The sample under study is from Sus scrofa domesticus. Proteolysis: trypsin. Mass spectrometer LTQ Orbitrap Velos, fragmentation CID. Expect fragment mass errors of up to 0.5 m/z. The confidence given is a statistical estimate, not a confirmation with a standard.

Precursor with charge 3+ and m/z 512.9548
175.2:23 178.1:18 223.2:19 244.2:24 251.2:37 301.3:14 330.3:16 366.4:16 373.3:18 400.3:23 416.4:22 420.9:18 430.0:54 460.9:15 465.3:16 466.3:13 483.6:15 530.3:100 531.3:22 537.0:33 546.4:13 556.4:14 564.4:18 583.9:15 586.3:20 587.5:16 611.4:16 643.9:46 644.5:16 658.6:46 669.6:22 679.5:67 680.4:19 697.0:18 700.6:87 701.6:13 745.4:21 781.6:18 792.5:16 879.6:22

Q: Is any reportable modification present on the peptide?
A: Modifications to report: none.

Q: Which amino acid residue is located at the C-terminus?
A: Arginine (R).

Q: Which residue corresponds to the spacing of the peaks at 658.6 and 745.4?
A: The difference is 86.8, which corresponds to serine (S), residue mass 87.0.

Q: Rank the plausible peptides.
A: HLDVVDLSKNQIR 99%

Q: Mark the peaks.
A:
ion	m/z
y1	175.2
a2	223.2
b2	251.2
b3	366.4
y6²⁺	373.3
y3	416.4
y7-H2O²⁺	420.9
y7²⁺	430.0
b4	465.3
y4	530.3
y4 iso1	531.3
y9²⁺	537.0
b5-H2O	546.4
b5	564.4
y10²⁺	586.3
y11²⁺	643.9
y5	658.6
b6	679.5
b6 iso1	680.4
y12²⁺	700.6
y6	745.4
b7	792.5
b8	879.6

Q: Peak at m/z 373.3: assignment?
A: m/z 373.3 is labelled y6²⁺, which refers to the last 6 residues (SKNQIR), charge 2+.

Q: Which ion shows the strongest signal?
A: The signal at m/z 530.3 corresponds to y4, namely the last 4 residues (NQIR), charge 1+.